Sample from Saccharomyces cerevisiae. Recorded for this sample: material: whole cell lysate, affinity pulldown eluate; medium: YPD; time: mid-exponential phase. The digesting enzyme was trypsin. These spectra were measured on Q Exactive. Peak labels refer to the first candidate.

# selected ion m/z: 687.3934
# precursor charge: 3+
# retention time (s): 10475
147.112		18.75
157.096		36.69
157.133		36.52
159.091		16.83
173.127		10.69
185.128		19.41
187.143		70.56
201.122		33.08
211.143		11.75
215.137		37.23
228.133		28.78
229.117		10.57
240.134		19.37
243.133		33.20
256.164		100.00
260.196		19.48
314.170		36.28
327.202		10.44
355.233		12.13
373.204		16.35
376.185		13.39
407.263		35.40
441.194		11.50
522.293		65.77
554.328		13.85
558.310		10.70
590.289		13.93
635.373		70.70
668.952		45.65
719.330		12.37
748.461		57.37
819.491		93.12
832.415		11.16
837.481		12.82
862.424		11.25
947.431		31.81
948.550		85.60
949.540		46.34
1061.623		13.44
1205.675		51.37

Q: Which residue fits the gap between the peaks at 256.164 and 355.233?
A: The two peaks differ by 99.069; this matches valine (V), residue mass 99.068.

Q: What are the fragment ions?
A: 147.112 y1 +K, 260.196 y2 +L, 407.263 y3 +F, 522.293 y4 +D, 635.373 y5 +L, 748.461 y6 +L, 819.491 y7 +A, 948.550 y8 +E, 1061.623 y9 +L, 1205.675 y11 +GS, 157.096 b2 +GV, 256.164 b3 +V, 355.233 b4 +V, 554.328 b6 +QA, 837.481 b9-H2O, 157.133 internal AL-CO, 173.127 internal SL-CO, 185.128 internal AL, 187.143 internal TL-CO, 201.122 internal SL, 215.137 internal TL, 228.133 internal VQ, 229.117 internal LD, 243.133 internal LE, 314.170 internal LEA, 327.202 internal VVQ, 373.204 internal ASTL, 376.185 internal LDF

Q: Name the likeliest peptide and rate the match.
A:
1. GVVVQASTLGSLEALLDFLK (near certain)